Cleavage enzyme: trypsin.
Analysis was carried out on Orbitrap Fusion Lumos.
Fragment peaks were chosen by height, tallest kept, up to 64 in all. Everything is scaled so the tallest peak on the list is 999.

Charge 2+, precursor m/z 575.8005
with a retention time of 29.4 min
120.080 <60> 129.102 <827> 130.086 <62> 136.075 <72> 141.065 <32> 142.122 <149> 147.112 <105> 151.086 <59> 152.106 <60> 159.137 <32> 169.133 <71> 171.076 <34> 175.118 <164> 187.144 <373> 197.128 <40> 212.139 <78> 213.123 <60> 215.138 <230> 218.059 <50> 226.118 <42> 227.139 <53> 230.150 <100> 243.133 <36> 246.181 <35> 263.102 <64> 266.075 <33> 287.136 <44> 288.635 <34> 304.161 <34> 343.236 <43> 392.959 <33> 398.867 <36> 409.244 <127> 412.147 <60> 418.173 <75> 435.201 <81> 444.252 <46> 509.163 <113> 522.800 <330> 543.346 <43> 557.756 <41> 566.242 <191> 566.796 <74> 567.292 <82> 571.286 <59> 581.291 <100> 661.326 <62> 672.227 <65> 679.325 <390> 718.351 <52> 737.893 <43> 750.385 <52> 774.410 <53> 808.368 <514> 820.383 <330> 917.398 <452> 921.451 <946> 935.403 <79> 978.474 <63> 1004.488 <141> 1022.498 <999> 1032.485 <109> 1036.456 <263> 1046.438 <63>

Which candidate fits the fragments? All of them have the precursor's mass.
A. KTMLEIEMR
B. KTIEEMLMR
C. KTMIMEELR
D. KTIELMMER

Option D. Matched b and y ion counts: 5 for A, 7 for B, 4 for C and 10 for D.

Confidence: 0.99
Ion assignments:
m/z 1022.498: y8
m/z 921.451: y7
m/z 808.368: y6
m/z 679.325: y5
m/z 187.144: int(TI-28)
m/z 215.138: int(TI)
m/z 566.242: y4
m/z 175.118: y1
m/z 1004.488: y8-18
m/z 230.150: b2
m/z 567.292: precursor-17(2+)
m/z 435.201: y3
m/z 212.139: b2-18
m/z 418.173: y3-17
m/z 566.796: precursor-18(2+)
m/z 213.123: b2-17
m/z 287.136: y2-17
m/z 343.236: b3
m/z 197.128: int(TI-18)
m/z 243.133: int(IE)
m/z 304.161: y2